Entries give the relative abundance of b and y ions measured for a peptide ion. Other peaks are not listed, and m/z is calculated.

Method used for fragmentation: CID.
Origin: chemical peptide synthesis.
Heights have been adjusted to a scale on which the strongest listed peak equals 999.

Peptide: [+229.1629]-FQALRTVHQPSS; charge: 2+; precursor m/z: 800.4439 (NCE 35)
1. 290.135:24 y3
2. 377.239:24 b1
3. 418.193:12 y4
4. 473.787:24 b6++
5. 505.297:24 b2
6. 548.299:12 y10++
7. 555.252:24 y5
8. 576.334:36 b3
9. 591.851:285 b8++
10. 655.880:999 b9++
11. 689.418:36 b4
12. 704.407:71 b10++
13. 747.923:190 b11++
14. 755.368:24 y7
15. 845.519:24 b5
16. 911.469:24 y8
17. 946.567:12 b6
18. 1024.553:24 y9
19. 1045.636:71 b7
20. 1095.591:36 y10
21. 1182.694:143 b8
22. 1223.649:48 y11
23. 1310.753:119 b9

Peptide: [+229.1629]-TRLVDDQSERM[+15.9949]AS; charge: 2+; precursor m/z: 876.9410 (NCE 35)
1. 715.383:100 b10++
2. 788.901:100 b11++
3. 814.498:999 b5
4. 824.357:400 y7
5. 929.525:599 b6
6. 939.384:450 y8
7. 1273.659:50 b9

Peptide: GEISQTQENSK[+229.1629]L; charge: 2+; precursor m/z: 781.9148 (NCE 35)
1. 300.155:30 b3
2. 387.187:30 b4
3. 489.360:160 y2
4. 515.246:70 b5
5. 524.795:30 y7++
6. 576.392:170 y3
7. 588.825:50 y8++
8. 616.294:90 b6
9. 632.341:290 y9++
10. 688.883:130 y10++
11. 690.435:340 y4
12. 716.367:999 b11++
13. 744.352:80 b7
14. 753.404:20 y11++
15. 819.477:290 y5
16. 873.395:80 b8
17. 947.536:270 y6
18. 987.438:60 b9
19. 1048.584:390 y7
20. 1074.470:50 b10
21. 1176.642:50 y8
22. 1263.674:60 y9

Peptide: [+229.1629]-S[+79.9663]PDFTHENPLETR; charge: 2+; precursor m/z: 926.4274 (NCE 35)
1. 276.167:110 y2
2. 365.198:10 y6++
3. 397.169:320 b1
4. 405.209:40 y3
5. 494.221:20 b2
6. 498.249:10 y8++
7. 518.293:30 y4
8. 548.773:20 y9++
9. 562.237:20 b7++
10. 609.248:569 b3
11. 615.346:360 y5
12. 619.258:50 b8++
13. 622.307:60 y10++
14. 667.784:60 b9++
15. 679.820:50 y11++
16. 724.326:10 b10++
17. 728.347:70 y12++
18. 729.389:509 y6
19. 756.317:210 b4
20. 788.848:70 b11++
21. 839.372:370 b12++
22. 857.364:140 b5
23. 858.432:290 y7
24. 994.423:60 b6
25. 995.490:380 y8
26. 1096.538:210 y9
27. 1123.466:190 b7
28. 1237.509:190 b8
29. 1243.607:999 y10
30. 1334.562:30 b9
31. 1447.646:50 b10
32. 1455.686:799 y12
33. 1576.688:130 b11
34. 1677.736:70 b12

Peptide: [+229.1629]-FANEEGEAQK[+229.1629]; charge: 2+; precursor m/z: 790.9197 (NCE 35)
1. 376.276:350 y1
2. 377.239:440 b1
3. 445.743:20 y6++
4. 448.276:220 b2
5. 504.334:190 y2
6. 510.264:20 y7++
7. 562.319:290 b3
8. 567.285:20 y8++
9. 575.371:679 y3
10. 602.804:50 y9++
11. 691.361:579 b4
12. 704.414:240 y4
13. 761.435:999 y5
14. 820.404:480 b5
15. 877.425:110 b6
16. 890.478:450 y6
17. 1006.468:529 b7
18. 1019.521:170 y7
19. 1077.505:200 b8
20. 1133.564:310 y8
21. 1204.601:400 y9
22. 1205.564:509 b9

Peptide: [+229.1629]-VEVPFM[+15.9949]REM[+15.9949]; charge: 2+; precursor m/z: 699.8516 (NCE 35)
1. 458.281:666 b2
2. 557.350:999 b3
3. 617.329:333 b8++
4. 842.354:666 y6
5. 941.422:333 y7
6. 1070.464:333 y8

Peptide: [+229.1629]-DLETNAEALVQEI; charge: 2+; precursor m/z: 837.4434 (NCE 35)
1. 345.197:713 b1
2. 389.203:143 y3
3. 458.281:143 b2
4. 488.271:71 y4
5. 587.324:107 b3
6. 601.356:214 y5
7. 672.393:285 y6
8. 688.371:321 b4
9. 801.435:392 y7
10. 802.414:178 b5
11. 872.472:71 y8
12. 873.452:143 b6
13. 986.515:71 y9
14. 1002.494:392 b7
15. 1073.531:392 b8
16. 1186.615:749 b9
17. 1216.606:143 y11
18. 1285.684:999 b10
19. 1329.690:428 y12
20. 1413.742:71 b11

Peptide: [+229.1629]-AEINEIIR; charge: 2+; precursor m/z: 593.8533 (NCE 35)
1. 175.119:130 y1
2. 288.203:30 y2
3. 301.207:150 b1
4. 401.287:450 y3
5. 430.250:390 b2
6. 443.753:20 y7++
7. 530.330:70 y4
8. 543.334:200 b3
9. 644.373:110 y5
10. 657.377:220 b4
11. 757.457:340 y6
12. 786.419:999 b5
13. 886.499:210 y7
14. 899.504:649 b6
15. 1012.588:390 b7

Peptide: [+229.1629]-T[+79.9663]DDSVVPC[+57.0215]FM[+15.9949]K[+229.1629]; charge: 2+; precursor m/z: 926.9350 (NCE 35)
1. 376.276:210 y1
2. 411.184:130 b1
3. 464.235:20 y5++
4. 523.311:50 y2
5. 526.211:350 b2
6. 606.820:90 y8++
7. 641.238:999 b3
8. 664.333:20 y9++
9. 670.380:130 y3
10. 728.270:110 b4
11. 827.339:360 b5
12. 830.410:100 y4
13. 927.463:140 y5
14. 1023.460:20 b7
15. 1026.531:539 y6
16. 1125.600:150 y7
17. 1183.490:60 b8
18. 1212.632:949 y8
19. 1327.659:340 y9
20. 1330.559:50 b9
21. 1442.686:220 y10
22. 1477.594:70 b10

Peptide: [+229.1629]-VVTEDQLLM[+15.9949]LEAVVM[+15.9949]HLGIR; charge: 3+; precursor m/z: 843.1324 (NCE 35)
1. 345.224:399 y3
2. 428.307:200 b2
3. 458.309:399 y4
4. 506.292:200 y9++
5. 595.367:799 y5
6. 627.355:200 y11++
7. 658.397:200 b4
8. 700.873:200 y12++
9. 742.403:799 y6
10. 757.415:200 y13++
11. 773.424:399 b5
12. 901.483:799 b6
13. 940.540:599 y8
14. 1011.577:799 y9
15. 1014.567:999 b7
16. 1035.544:399 b16++
17. 1092.086:799 b17++
18. 1127.651:999 b8
19. 1140.619:599 y10
20. 1177.139:599 b19++
21. 1253.703:399 y11
22. 1274.686:399 b9

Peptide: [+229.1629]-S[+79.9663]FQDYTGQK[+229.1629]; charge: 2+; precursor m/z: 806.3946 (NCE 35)
1. 376.276:250 y1
2. 397.169:90 b1
3. 413.237:80 y5++
4. 504.334:60 y2
5. 544.237:30 b2
6. 561.356:230 y3
7. 662.403:230 y4
8. 672.296:130 b3
9. 787.323:609 b4
10. 825.467:999 y5
11. 940.494:200 y6
12. 950.386:120 b5
13. 1051.433:50 b6
14. 1068.552:120 y7
15. 1108.455:20 b7
16. 1215.621:280 y8
17. 1236.514:110 b8

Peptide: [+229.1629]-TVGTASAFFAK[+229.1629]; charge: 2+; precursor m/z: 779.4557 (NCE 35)
1. 331.218:519 b1
2. 376.276:539 y1
3. 430.286:390 b2
4. 447.313:539 y2
5. 487.308:300 b3
6. 588.355:500 b4
7. 594.381:689 y3
8. 614.350:20 y10++
9. 659.393:529 b5
10. 741.450:729 y4
11. 746.425:440 b6
12. 812.487:460 y5
13. 817.462:450 b7
14. 899.519:859 y6
15. 964.530:559 b8
16. 970.556:559 y7
17. 1071.604:290 y8
18. 1111.599:420 b9
19. 1128.625:999 y9
20. 1182.636:320 b10
21. 1227.693:539 y10

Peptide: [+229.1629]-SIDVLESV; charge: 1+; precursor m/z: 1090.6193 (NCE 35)
1. 317.202:20 b1
2. 430.286:80 b2
3. 447.245:20 y4
4. 545.313:919 b3
5. 644.382:599 b4
6. 757.466:659 b5
7. 886.508:999 b6
8. 973.540:649 b7

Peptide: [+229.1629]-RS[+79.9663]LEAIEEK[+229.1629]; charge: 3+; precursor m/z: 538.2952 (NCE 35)
1. 193.639:40 b1++
2. 277.138:130 b2++
3. 317.684:10 y3++
4. 333.681:20 b3++
5. 374.226:10 y4++
6. 376.276:290 y1
7. 386.271:30 b1
8. 398.202:899 b4++
9. 433.720:999 b5++
10. 474.266:10 y6++
11. 490.262:819 b6++
12. 530.808:10 y7++
13. 553.270:10 b2
14. 554.784:320 b7++
15. 619.305:280 b8++
16. 634.361:829 y3
17. 747.445:420 y4
18. 795.396:30 b4
19. 818.482:320 y5
20. 866.433:50 b5
21. 947.525:40 y6
22. 979.518:10 b6
23. 1060.609:40 y7